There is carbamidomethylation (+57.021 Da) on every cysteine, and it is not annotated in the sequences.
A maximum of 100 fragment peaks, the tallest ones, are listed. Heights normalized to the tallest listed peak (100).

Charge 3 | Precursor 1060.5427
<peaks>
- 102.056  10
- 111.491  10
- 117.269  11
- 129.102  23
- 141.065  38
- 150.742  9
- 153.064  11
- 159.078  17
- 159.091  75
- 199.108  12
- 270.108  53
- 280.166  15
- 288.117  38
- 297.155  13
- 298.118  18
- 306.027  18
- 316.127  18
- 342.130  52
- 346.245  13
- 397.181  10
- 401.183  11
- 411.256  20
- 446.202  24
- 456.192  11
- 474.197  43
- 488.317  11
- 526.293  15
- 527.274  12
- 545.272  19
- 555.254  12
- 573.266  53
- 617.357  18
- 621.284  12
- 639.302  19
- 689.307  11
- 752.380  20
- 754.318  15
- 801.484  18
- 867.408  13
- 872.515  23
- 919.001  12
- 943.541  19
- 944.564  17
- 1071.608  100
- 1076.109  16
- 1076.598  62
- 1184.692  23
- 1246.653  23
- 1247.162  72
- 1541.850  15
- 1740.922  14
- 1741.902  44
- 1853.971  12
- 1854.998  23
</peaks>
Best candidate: GTEWVDPEDPTVIAENELLGAAAAIEAAAKK - 99%
Mods: none
Molecular formula: C140H223N35O49
Calculated monoisotopic mass: 3178.6034 Da
Error: +0.9 ppm
Intensity explained: 65%
Backbone bonds with an ion: 15 of 30
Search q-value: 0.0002
Precursor neutral mass: 3178.606 Da
Residues the ladder does not order: G1-T2, P7-D9, P10-I13, A14-L18, G20-A21, A24-I25, A29-K31
Ions assigned: 1071.608 is y12+, 159.091 is W immonium, 573.266 is b5+, 270.108 is b3-H2O+, 342.130 is internal DPE, 474.197 is b4+, 141.065 is b2-H2O+, 288.117 is b3+, 446.202 is a4+, 872.515 is y9+, 1184.692 is y13+, 129.102 is y1-H2O+, 1246.653 is y25++, 411.256 is internal PTVI, 943.541 is y10+, 545.272 is a5+, 298.118 is internal EW-H2O, 617.357 is y6+, 801.484 is y8+, 316.127 is internal EW, 159.078 is b2+, 1076.109 is y22++, 1740.922 is y18+, 346.245 is y3+, 919.001 is y19-NH3++, 555.254 is b5-H2O+, 199.108 is internal PT, 488.317 is y5+, 401.183 is internal WVD, 456.192 is b4-H2O+, 102.056 is E immonium

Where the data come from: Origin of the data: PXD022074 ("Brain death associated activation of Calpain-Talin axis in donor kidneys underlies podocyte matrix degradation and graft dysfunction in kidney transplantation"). The sample analysed here came from Homo sapiens. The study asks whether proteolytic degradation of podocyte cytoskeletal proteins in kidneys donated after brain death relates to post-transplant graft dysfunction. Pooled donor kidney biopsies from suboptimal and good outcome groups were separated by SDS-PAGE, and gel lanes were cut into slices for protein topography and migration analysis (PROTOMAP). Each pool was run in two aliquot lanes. Recorded for this sample: run type: fraction series; material: kidney cortex biopsy, pooled; fraction: gel slice 04. Proteins were digested with trypsin. The experiment used Q Exactive HF as its mass spectrometer.